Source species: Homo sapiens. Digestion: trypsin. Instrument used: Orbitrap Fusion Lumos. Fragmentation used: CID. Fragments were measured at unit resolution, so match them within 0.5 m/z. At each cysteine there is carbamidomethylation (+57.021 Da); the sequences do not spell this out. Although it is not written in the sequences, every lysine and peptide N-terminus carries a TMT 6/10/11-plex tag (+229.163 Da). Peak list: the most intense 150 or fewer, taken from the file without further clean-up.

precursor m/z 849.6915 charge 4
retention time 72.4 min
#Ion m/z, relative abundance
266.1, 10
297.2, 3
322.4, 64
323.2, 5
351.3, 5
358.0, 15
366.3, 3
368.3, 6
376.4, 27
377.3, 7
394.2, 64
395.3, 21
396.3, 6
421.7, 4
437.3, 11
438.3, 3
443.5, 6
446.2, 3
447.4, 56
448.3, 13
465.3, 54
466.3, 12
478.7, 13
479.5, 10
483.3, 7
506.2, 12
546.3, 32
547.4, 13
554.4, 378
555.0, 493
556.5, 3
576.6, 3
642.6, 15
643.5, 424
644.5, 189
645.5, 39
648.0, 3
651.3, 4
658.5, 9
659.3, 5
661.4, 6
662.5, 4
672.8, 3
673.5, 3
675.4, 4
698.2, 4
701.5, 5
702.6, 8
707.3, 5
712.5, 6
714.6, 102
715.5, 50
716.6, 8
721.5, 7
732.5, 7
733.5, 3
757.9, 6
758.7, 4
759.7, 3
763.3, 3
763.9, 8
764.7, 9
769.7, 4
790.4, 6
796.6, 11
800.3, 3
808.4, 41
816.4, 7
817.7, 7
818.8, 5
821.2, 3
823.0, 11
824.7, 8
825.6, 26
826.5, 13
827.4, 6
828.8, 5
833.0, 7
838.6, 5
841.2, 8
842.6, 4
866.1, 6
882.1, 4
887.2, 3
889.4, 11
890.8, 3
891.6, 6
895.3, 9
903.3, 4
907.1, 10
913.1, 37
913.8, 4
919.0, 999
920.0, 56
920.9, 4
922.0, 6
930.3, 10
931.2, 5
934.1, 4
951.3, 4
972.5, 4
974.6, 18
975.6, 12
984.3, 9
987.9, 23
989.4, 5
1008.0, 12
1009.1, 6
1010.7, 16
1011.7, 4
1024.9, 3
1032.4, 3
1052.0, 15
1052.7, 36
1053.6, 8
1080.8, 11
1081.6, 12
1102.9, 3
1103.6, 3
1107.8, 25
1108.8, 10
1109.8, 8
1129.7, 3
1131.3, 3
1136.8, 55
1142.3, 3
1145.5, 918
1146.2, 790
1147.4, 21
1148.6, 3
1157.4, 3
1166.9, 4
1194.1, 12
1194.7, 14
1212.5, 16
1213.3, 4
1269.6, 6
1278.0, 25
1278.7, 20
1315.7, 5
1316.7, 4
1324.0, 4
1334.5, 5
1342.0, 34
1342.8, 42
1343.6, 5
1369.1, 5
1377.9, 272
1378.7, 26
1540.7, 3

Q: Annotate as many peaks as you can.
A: y1+ +K at 376.4 | y2+ +A at 447.4 | y3+ +V at 546.3 | y4+ +P at 643.5 | y4++ at 322.4 | y5+ +A at 714.6 | y9+ at 1107.8 | b15++ at 987.9 | b18++ +EGE at 1145.5 | b22++ at 1342.0 | b4-H2O+ or y9++ at 554.4 | y1+ isotope at 377.3 | y2+ isotope at 448.3 | y3+ isotope at 547.4 | y4+ isotope at 644.5 | y5+ isotope at 715.5 | y9+ isotope at 1108.8

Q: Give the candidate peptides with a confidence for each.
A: LASAEDSAPADKDEDEGEPPAQAPVAK, 99%

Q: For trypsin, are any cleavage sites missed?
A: 1, on the C-terminal side of K12.

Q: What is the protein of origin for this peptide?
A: Isoform 2 of Coiled-coil and C2 domain-containing protein 1B (CC2D1B, Q5T0F9-2), residues 472 to 498.

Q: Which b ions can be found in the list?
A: b15, b18 and b22.